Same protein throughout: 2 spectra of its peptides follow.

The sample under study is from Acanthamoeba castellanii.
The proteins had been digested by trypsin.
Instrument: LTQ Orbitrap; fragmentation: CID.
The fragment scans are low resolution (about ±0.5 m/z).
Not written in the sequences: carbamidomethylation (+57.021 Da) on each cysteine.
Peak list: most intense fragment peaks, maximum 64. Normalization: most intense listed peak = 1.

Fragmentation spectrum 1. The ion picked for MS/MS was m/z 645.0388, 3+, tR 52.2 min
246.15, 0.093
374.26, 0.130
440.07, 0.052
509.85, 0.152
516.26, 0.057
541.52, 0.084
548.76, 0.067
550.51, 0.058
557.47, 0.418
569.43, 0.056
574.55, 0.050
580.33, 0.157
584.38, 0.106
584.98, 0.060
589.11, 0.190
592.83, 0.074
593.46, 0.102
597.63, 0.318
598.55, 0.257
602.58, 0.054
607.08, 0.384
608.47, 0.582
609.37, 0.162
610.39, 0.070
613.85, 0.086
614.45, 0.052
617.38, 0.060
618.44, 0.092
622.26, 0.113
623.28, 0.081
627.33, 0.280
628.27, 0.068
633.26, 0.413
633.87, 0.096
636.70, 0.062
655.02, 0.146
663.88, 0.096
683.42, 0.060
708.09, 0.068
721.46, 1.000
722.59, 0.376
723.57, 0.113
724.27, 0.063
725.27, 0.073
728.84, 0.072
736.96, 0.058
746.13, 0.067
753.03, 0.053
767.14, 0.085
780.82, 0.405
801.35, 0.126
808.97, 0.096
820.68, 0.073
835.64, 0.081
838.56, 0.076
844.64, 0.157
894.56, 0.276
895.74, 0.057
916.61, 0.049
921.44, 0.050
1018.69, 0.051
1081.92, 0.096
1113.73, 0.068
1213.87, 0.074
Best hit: KLVEAIAATDTVLFSGAVK, 99%
Explained peaks:
246.15, 0.093 (y2)
374.26, 0.130 (y4)
440.07, 0.052 (?)
509.85, 0.152 (y10-H2O²⁺)
516.26, 0.057 (?)
541.52, 0.084 (b5)
548.76, 0.067 (?)
550.51, 0.058 (?)
557.47, 0.418 (b11²⁺)
569.43, 0.056 (y11²⁺)
574.55, 0.050 (?)
580.33, 0.157 (?)
584.38, 0.106 (?)
584.98, 0.060 (?)
589.11, 0.190 (?)
592.83, 0.074 (?)
593.46, 0.102 (?)
597.63, 0.318 (?)
598.55, 0.257 (?)
602.58, 0.054 (?)
607.08, 0.384 (b12²⁺)
608.47, 0.582 (y6)
609.37, 0.162 (y6+i)
610.39, 0.070 (?)
613.85, 0.086 (?)
614.45, 0.052 (?)
617.38, 0.060 (?)
618.44, 0.092 (?)
622.26, 0.113 (?)
623.28, 0.081 (?)
627.33, 0.280 (?)
628.27, 0.068 (?)
633.26, 0.413 (?)
633.87, 0.096 (?)
636.70, 0.062 (?)
655.02, 0.146 (?)
663.88, 0.096 (b13²⁺)
683.42, 0.060 (?)
708.09, 0.068 (?)
721.46, 1.000 (y7)
722.59, 0.376 (y7+i)
723.57, 0.113 (?)
724.27, 0.063 (?)
725.27, 0.073 (?)
728.84, 0.072 (?)
736.96, 0.058 (b14²⁺)
746.13, 0.067 (?)
753.03, 0.053 (?)
767.14, 0.085 (?)
780.82, 0.405 (b15²⁺)
801.35, 0.126 (?)
808.97, 0.096 (b16²⁺)
820.68, 0.073 (y8)
835.64, 0.081 (b17-H2O²⁺)
838.56, 0.076 (?)
844.64, 0.157 (b17²⁺)
894.56, 0.276 (?)
895.74, 0.057 (?)
916.61, 0.049 (?)
921.44, 0.050 (y9)
1018.69, 0.051 (?)
1081.92, 0.096 (?)
1113.73, 0.068 (b11)
1213.87, 0.074 (?)

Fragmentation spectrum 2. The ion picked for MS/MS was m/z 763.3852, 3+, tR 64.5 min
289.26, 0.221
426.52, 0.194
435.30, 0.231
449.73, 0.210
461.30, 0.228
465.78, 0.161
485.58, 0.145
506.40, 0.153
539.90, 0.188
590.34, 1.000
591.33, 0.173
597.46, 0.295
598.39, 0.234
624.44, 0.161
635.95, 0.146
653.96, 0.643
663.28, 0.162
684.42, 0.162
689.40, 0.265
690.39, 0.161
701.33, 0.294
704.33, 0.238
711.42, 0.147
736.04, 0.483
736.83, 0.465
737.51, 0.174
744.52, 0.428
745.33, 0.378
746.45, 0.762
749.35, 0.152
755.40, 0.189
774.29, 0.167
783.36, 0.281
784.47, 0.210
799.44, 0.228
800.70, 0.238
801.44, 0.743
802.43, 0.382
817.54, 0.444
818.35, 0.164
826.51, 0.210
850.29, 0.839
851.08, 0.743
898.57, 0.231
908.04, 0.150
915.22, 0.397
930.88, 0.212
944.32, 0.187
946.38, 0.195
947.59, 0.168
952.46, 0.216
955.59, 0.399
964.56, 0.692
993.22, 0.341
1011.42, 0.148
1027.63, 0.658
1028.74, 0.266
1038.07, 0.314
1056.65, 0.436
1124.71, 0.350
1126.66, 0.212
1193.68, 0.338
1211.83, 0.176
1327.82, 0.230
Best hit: TLDQEDVPLLSLFQVEGDNR, 99%
Explained peaks:
289.26, 0.221 (y2)
426.52, 0.194 (?)
435.30, 0.231 (?)
449.73, 0.210 (?)
461.30, 0.228 (y4)
465.78, 0.161 (?)
485.58, 0.145 (?)
506.40, 0.153 (?)
539.90, 0.188 (?)
590.34, 1.000 (y5)
591.33, 0.173 (y5+i)
597.46, 0.295 (b11-H2O²⁺)
598.39, 0.234 (?)
624.44, 0.161 (?)
635.95, 0.146 (?)
653.96, 0.643 (b12-H2O²⁺)
663.28, 0.162 (b12²⁺)
684.42, 0.162 (b6-H2O)
689.40, 0.265 (y6)
690.39, 0.161 (?)
701.33, 0.294 (?)
704.33, 0.238 (?)
711.42, 0.147 (?)
736.04, 0.483 (?)
736.83, 0.465 (?)
737.51, 0.174 (?)
744.52, 0.428 (y13²⁺)
745.33, 0.378 (?)
746.45, 0.762 (?)
749.35, 0.152 (?)
755.40, 0.189 (?)
774.29, 0.167 (?)
783.36, 0.281 (b7-H2O)
784.47, 0.210 (?)
799.44, 0.228 (y7-H2O)
800.70, 0.238 (b14²⁺)
801.44, 0.743 (b7)
802.43, 0.382 (b7+i)
817.54, 0.444 (y7)
818.35, 0.164 (y7+i)
826.51, 0.210 (?)
850.29, 0.839 (b15²⁺)
851.08, 0.743 (?)
898.57, 0.231 (b8)
908.04, 0.150 (?)
915.22, 0.397 (?)
930.88, 0.212 (?)
944.32, 0.187 (?)
946.38, 0.195 (?)
947.59, 0.168 (?)
952.46, 0.216 (?)
955.59, 0.399 (?)
964.56, 0.692 (y8)
993.22, 0.341 (?)
1011.42, 0.148 (?)
1027.63, 0.658 (?)
1028.74, 0.266 (?)
1038.07, 0.314 (?)
1056.65, 0.436 (?)
1124.71, 0.350 (b10)
1126.66, 0.212 (?)
1193.68, 0.338 (b11-H2O)
1211.83, 0.176 (b11)
1327.82, 0.230 (?)

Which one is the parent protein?
Leucine-binding protein domain-containing protein (ACA1_279470, L8H749).

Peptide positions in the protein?
TLDQEDVPLLSLFQVEGDNR (460-479), KLVEAIAATDTVLFSGAVK (549-567).

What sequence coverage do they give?
Coverage = 39/586 residues = 7%.